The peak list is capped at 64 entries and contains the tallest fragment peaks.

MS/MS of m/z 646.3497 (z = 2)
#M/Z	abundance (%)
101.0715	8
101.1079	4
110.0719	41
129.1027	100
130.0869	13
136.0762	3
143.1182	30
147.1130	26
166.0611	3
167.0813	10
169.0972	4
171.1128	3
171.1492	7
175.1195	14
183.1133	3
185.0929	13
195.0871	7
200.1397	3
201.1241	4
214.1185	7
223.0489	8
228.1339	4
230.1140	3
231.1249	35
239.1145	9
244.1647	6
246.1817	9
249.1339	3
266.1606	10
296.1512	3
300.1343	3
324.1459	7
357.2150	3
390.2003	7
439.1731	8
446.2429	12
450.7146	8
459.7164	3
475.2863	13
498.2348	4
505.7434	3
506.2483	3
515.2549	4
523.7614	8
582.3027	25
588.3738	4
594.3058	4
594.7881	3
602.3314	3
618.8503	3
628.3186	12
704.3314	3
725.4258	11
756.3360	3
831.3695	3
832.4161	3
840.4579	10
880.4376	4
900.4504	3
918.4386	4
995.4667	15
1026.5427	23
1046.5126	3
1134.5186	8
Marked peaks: 101.0715 Q immonium, 101.1079 a1, 110.0719 H immonium, 129.1027 y1-H2O, 130.0869 y1-NH3, 147.1130 y1, 246.1817 y2, 249.1339 b2-NH3, 266.1606 b2, 357.2150 y3-NH3, 439.1731 internal HWD, 475.2863 y4, 515.2549 b8-NH3++, 523.7614 b8++, 582.3027 y9++, 588.3738 y5, 704.3314 b5, 725.4258 y6, 840.4579 y7, 900.4504 b7-H2O, 1026.5427 y8, 1046.5126 b8
Leading candidate: KHWDHLTQVK
Match confidence: 99%
Other candidates: n/a
Mods: none | Calculated mass: 1290.6833 Da | Share of listed intensity explained: 53% | Backbone bonds with an ion: 8 of 9

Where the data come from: The sample material stems from Homo sapiens. Sample details: material: liver tissue; method: LC-MS/MS, Q Exactive HF. Spectra were acquired by HCD fragmentation.